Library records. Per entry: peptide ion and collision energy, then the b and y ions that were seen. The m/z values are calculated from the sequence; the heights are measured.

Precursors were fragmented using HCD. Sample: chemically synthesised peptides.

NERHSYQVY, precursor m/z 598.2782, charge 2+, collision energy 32
182.081, 25.0 = y1
281.150, 9.0 = y2
312.646, 6.0 = b5 2+
394.178, 16.0 = b6 2+
400.194, 5.0 = b3
458.207, 100.0 = b7 2+
507.741, 16.0 = b8 2+
537.253, 6.0 = b4
624.285, 13.0 = b5
787.348, 34.0 = b6
915.407, 30.0 = b7
1014.475, 4.0 = b8

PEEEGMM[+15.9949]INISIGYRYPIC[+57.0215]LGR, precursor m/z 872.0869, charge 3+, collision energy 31
175.119, 27.0 = y1
227.103, 100.0 = b2
356.145, 66.0 = b3
485.188, 29.0 = b4
542.209, 8.0 = b5
627.824, 23.0 = y10 2+
673.250, 7.0 = b6
684.366, 11.0 = y11 2+
715.392, 6.0 = y6
727.882, 32.0 = y12 2+
784.424, 17.0 = y13 2+
841.446, 80.0 = y14 2+
878.455, 12.0 = y7
897.988, 58.0 = y15 2+
971.505, 29.0 = y16 2+
1034.556, 45.0 = y8
1037.026, 16.0 = y17 2+
1065.536, 66.0 = y18 2+
1130.058, 34.0 = y19 2+
1135.518, 6.0 = b19 2+
1194.579, 48.0 = y20 2+
1259.100, 17.0 = y21 2+

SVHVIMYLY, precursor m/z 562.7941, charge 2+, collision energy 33
182.081, 100.0 = y1
295.165, 21.0 = y2
324.167, 38.0 = b3
423.235, 64.0 = b4
536.319, 69.0 = b5
667.360, 80.0 = b6
830.423, 64.0 = b7
943.507, 8.0 = b8

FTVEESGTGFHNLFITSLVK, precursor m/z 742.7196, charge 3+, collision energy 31
147.113, 65.3 = y1
246.181, 34.7 = y2
249.123, 73.3 = b2
359.265, 8.0 = y3
446.297, 9.3 = y4
477.234, 6.7 = b4
547.345, 20.0 = y5
586.345, 22.7 = y10 2+
660.429, 9.3 = y6
688.390, 9.3 = y12 2+
738.914, 8.0 = y13 2+
767.425, 40.0 = y14 2+
810.941, 76.0 = y15 2+
875.462, 72.0 = y16 2+
939.983, 100.0 = y17 2+
989.518, 86.7 = y18 2+
1034.625, 28.0 = y9
1040.042, 8.0 = y19 2+
1171.683, 20.0 = y10

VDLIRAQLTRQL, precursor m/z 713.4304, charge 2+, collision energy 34
215.103, 6.9 = b2
328.187, 13.8 = b3
517.309, 3.4 = y4
549.841, 20.7 = y9 2+
583.854, 17.2 = b10 2+
597.372, 6.9 = b5
606.383, 100.0 = y10 2+
647.883, 3.4 = b11 2+
758.452, 3.4 = y6
796.468, 6.9 = b7
829.489, 13.8 = y7
909.552, 3.4 = b8

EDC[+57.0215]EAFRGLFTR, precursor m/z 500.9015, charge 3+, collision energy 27
175.119, 3.0 = y1
212.121, 1.0 = y3 2+
245.077, 3.0 = b2
276.167, 2.0 = y2
375.224, 21.0 = y6 2+
405.107, 1.0 = b3
423.235, 15.0 = y3
448.759, 46.0 = y7 2+
483.193, 3.0 = b8 2+
484.277, 100.0 = y8 2+
536.319, 2.0 = y4
548.799, 70.0 = y9 2+
593.341, 8.0 = y5
628.814, 47.0 = y10 2+
686.327, 14.0 = y11 2+